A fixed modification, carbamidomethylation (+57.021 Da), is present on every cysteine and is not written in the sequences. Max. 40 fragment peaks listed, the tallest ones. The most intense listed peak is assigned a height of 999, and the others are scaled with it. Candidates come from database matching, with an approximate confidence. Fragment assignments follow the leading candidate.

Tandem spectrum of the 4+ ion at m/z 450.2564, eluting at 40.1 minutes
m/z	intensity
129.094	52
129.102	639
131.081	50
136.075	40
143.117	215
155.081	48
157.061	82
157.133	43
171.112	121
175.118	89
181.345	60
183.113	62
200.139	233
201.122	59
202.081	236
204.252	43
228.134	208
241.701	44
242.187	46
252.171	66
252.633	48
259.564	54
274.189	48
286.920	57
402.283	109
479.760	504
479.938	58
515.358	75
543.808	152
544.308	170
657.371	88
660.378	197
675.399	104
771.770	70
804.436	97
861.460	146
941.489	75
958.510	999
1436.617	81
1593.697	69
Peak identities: 958.51 is y8+, 479.76 is y8++, 202.08 is internal SN, 200.14 is internal NL-CO, 143.12 is a2+, 228.13 is internal NL, 544.31 is y9++ isotope, 543.81 is y9++, 861.46 is y7+, 171.11 is b2+, 402.28 is y3+, 675.40 is y5+, 804.44 is y6+, 175.12 is y1+, 657.37 is y11++, 941.49 is y8-NH3+, 515.36 is y4+, 274.19 is y2+, 155.08 is internal PG, 242.19 is internal LK
Ranked matches:
1. VASNLNLKPGECLKVR (0.99)
Molecular formula: C77H136N24O23S; Calculated mass: 1796.9931 Da; Precursor mass error: +1.9 ppm; Backbone bonds with an ion: 11 of 15; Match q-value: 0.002; Protein: Galectin-1 (Lgals1, P16045); Location: 6-21; Protein's organism: Mus musculus; Precursor neutral mass: 1796.996 Da; Order taken from the database: V1-A2, S3-L5, N6-L7

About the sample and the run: Sample: Mus musculus. Enzyme: trypsin. What were the spectra measured on? Q Exactive.